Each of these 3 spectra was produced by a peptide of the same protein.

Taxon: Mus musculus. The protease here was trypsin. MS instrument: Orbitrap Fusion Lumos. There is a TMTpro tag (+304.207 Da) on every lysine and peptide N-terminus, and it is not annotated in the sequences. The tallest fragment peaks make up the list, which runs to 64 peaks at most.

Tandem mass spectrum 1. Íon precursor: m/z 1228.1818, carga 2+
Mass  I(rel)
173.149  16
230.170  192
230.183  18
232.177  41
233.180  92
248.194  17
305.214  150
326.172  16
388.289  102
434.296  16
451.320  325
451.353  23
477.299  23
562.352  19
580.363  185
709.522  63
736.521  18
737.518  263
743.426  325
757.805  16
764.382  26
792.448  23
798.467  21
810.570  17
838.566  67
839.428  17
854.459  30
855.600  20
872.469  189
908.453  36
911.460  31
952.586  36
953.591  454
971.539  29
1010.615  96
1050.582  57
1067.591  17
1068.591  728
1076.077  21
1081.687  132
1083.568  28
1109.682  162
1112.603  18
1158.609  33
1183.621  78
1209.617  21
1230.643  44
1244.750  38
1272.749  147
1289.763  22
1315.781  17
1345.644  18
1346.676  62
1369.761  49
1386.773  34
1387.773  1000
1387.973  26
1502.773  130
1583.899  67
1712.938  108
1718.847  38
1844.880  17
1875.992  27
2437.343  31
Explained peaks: y1 +K (451.320); y2 +E (580.363); y3 +Y (743.426); y4 +E (872.469); y5 +V (971.539); y6 +P (1068.591); y7 +D (1183.621); y8 +Y (1346.676); y10 +GV (1502.773); y12 +TD (1718.847); b1 +K (737.518); b2 +T (838.566); b3 +D (953.591); b4 +G (1010.615); b5 +V (1109.682); b6 +Y (1272.749); b7 +D (1387.773); b9 +PV (1583.899); b9²⁺ (792.448); b10 +E (1712.938); b11 +Y (1875.992); y1-NH3 (434.296); y2-H2O (562.352); y4-H2O (854.459); y6-H2O (1050.582); b7-H2O (1369.761); a1 (709.522); a2 (810.570); a5 (1081.687); a6 (1244.750); PVE internal (326.172); tag ion (305.214)
Interpretation: KTDGVYDPVEYEK (prob. 99%)

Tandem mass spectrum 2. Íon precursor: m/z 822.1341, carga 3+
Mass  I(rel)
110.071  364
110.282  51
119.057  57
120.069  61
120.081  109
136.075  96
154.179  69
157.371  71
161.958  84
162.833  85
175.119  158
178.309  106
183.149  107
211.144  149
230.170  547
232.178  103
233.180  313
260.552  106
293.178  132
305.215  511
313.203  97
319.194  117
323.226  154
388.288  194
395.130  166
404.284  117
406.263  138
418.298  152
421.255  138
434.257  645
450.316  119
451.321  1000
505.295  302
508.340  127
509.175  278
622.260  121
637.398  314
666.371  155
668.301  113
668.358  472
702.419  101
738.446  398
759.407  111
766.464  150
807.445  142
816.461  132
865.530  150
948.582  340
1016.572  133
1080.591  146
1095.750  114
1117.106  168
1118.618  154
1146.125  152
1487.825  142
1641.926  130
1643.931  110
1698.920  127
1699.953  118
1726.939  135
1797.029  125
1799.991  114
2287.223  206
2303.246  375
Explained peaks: y1 +K (451.321); y2 +W (637.398); y3 +T (738.446); y5 +PL (948.582); y13 (1797.029); b1 +E (434.257); b2 +A (505.295); b3 +Y (668.358); b9²⁺ (666.371); b13 (1726.939); a1 (406.263); precursor-NH3³⁺ (816.461); imm. Y (136.075); tag ion (305.215)
Interpretation: EAYPALRPEANPLTWK (prob. 99%)

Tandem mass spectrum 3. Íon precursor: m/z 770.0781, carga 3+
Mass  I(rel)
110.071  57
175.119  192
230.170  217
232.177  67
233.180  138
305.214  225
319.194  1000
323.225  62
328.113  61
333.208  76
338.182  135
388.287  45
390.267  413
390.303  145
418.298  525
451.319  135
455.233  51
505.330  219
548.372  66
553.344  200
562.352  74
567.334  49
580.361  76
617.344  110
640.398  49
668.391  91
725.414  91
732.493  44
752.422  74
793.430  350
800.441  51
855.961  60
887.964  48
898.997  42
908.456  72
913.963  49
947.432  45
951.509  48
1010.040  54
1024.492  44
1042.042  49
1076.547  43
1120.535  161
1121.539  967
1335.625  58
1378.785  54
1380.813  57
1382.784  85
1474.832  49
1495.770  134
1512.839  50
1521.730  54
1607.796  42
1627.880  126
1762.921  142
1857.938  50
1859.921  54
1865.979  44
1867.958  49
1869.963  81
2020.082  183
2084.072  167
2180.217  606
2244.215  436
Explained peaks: y1 +R (175.119); b1 +L (418.298); b2 +S (505.330); b3 +Y (668.391); b4 +G (725.414); b6 +PE (951.509); b9 +EKD (1627.880); b10²⁺ +M[Oxidation] (887.964); y5-CH4SO (617.344); a1 (390.303); a3 (640.398); tag ion (305.214)
Interpretation: LSYGPEEKDM[Oxidation]IVM[Oxidation]R (prob. 99%)

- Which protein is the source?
  Alpha-aminoadipic semialdehyde synthase, mitochondrial (Aass, Q99K67).

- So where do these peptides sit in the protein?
  KTDGVYDPVEYEK (274-286), EAYPALRPEANPLTWK (746-761), LSYGPEEKDMIVMR (826-839).

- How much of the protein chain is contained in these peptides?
  5%, that is 43 of 926 residues.